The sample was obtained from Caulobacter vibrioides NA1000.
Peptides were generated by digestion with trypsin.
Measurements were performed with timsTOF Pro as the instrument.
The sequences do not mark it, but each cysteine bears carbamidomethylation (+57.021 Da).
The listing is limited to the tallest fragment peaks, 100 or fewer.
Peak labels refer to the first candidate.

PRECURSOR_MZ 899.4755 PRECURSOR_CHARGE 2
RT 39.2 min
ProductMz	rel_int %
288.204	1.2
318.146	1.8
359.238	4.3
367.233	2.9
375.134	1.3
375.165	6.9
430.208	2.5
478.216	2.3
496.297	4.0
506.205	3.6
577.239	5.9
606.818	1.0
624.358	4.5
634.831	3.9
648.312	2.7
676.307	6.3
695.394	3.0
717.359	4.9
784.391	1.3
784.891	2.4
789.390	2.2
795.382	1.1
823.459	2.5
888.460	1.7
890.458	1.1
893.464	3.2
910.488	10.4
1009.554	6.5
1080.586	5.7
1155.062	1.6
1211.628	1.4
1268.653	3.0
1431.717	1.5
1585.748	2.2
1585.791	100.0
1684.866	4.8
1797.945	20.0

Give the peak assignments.
y(2) +LR: 288.20
y(3) +A: 359.24
y(4) +H: 496.30
y(5) +Q: 624.36
y(6) +A: 695.39
y(7) +Q: 823.46
y(8) +S: 910.49
y(9) +V: 1009.55
y(10) +A: 1080.59
y(11) +M: 1211.63
y(12) +G: 1268.65
y(12)(2+): 634.83
y(13) +Y: 1431.72
y(15) +PG: 1585.79
y(16) +V: 1684.87
b(4): 367.23
b(8): 789.39
b(9) +V: 888.46
y(8)-17: 893.46
y(15)-18(2+): 784.39
y(15)-17(2+): 784.89
p-18(2+): 890.46
p: 1797.95
internal PGY: 318.15
internal PGYG: 375.17
internal PGYGM: 506.21

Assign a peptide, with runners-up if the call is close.
IVPGYGMAVSQAQHALR - 99%

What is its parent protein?
NAD(P) transhydrogenase subunit beta (CCNA_03412, A0A0H3CEU9), residues 321 to 337.